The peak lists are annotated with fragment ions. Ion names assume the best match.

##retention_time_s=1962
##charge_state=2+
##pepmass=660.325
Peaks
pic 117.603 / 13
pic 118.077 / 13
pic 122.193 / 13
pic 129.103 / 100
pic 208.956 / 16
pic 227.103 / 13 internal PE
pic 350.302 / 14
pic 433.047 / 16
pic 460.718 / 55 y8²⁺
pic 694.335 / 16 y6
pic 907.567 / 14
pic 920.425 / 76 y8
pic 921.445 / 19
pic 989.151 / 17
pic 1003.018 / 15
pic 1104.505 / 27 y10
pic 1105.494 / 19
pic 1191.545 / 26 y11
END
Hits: {"KSPSPEFSGMPR": "good"}
Formula: C57H90N16O18S; Calculated mass: 1318.6340 Da; Neutral mass: 1318.635 Da

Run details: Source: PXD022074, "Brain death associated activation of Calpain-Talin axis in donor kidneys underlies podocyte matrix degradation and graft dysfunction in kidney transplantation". Sample species: Homo sapiens. Enzymatic digestion was performed using trypsin. Note that the instrument was Q Exactive HF.